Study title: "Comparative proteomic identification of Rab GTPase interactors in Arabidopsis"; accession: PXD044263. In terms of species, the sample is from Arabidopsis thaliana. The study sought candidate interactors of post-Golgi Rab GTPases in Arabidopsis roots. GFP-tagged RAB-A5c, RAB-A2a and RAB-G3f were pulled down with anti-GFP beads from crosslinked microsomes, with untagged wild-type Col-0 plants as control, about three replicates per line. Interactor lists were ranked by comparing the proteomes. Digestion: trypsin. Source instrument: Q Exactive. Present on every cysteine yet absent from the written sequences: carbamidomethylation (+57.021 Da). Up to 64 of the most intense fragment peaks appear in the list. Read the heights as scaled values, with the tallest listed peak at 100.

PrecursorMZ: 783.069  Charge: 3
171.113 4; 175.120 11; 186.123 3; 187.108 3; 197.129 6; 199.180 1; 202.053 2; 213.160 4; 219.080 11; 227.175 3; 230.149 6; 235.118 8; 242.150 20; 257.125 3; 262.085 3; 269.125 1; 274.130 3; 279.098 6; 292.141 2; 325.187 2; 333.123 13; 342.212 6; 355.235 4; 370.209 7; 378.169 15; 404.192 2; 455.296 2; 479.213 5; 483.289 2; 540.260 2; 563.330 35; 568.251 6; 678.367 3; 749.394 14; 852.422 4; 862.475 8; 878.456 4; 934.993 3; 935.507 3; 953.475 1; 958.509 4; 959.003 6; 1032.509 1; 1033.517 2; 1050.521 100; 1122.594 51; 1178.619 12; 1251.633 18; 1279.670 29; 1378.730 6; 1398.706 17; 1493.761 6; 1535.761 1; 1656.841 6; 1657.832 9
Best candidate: AM[Oxidation]NVLLGPHFEPYLADFGLAR
Conf.: 99%
Modifications: oxidation on M2 | Share of listed intensity explained: 43% | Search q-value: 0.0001 | Precursor neutral mass: 2346.185 Da | Stretches of unproven order: A1-M2, L5-P8, P12-Y13, A15-D16, F17-A20
Marked peaks:
- 175.120: y1
- 219.080: b2
- 242.150: internal-GLA
- 269.125: b3-CH4SO
- 292.141: internal-GPH
- 333.123: b3
- 342.212: y3-NH3
- 563.330: y5
- 749.394: y7
- 862.475: y8
- 958.509: y17 2+
- 959.003: y17 2+ iso1
- 1122.594: y10
- 1251.633: y11
- 1398.706: y12
- 1535.761: y13